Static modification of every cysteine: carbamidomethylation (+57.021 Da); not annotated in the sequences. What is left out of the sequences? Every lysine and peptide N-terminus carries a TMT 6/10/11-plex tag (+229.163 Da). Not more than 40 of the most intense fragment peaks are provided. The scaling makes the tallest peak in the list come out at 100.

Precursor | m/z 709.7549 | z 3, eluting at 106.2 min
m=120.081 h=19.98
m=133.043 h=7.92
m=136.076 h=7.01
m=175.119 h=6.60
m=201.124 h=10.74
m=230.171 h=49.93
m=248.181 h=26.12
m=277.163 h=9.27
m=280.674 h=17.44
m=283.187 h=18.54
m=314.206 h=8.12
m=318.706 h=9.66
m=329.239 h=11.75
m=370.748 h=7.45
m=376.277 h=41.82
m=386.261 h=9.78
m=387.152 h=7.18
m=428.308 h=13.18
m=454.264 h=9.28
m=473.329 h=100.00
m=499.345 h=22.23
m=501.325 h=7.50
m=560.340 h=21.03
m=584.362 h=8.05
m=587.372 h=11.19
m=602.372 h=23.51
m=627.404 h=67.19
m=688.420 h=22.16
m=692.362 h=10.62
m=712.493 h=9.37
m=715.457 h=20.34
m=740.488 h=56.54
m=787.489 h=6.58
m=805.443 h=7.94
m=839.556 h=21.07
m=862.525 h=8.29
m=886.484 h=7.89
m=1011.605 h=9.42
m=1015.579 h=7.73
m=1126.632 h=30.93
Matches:
1) VGIQIVGDDLTVTNPK [99%]
Mods: only the fixed ones
Elemental formula: C89[13C]8H165N21[15N]2O29
Error: +3.6 ppm
Explained intensity: 64%
Cleavages seen: 13 of 15
Protein: Gamma-enolase (Eno2, P17183)
Neutral mass: 2126.243 Da
Order taken from the database: G7-D8, L10-T11
Fragment ions: 473.329 -> y2, 627.404 -> b4, 740.488 -> b5, 230.171 -> cleaved tag, 376.277 -> y1, 1126.632 -> b9, 499.345 -> b3, 688.420 -> y4, 839.556 -> b6, 329.239 -> b1, 587.372 -> y3, 201.124 -> TV internal, 386.261 -> b2, 1011.605 -> b8, 712.493 -> a5, 314.206 -> LTV internal, 387.152 -> VGDD internal, 787.489 -> y5

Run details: Sample: Mus musculus. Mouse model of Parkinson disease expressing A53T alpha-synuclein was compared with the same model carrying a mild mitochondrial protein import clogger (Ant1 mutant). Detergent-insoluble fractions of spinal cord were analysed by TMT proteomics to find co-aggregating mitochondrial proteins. Recorded for this sample: material: spinal cord, Triton X-100 insoluble fraction; extract: 0.5% Triton X-100 insoluble fraction. Proteins were subjected to digestion with trypsin. The mass spectrometer used for acquisition was Orbitrap Fusion Lumos.